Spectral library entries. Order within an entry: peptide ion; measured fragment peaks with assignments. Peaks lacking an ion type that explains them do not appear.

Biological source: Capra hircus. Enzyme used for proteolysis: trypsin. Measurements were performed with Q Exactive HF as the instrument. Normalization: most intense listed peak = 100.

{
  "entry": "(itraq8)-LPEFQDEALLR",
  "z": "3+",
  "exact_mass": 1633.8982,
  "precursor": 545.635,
  "Mz": [101.071, 158.093, 175.119, 271.178, 288.206, 316.114, 390.296, 401.287, 418.292, 472.326, 601.366, 644.387, 716.394, 827.430, 844.453, 991.525],
  "rel": [13, 6, 29, 8, 8, 13, 16, 9, 100, 11, 24, 18, 25, 13, 6, 8],
  "annotation": ["imm Q", "y_1-NH3", "y_1", "y_2-NH3", "y_2", "DEA internal", "a_1", "y_3", "b_1", "y_4", "y_5", "b_3", "y_6", "y_7-NH3", "y_7", "y_8"]
}
Confidence in the match: firm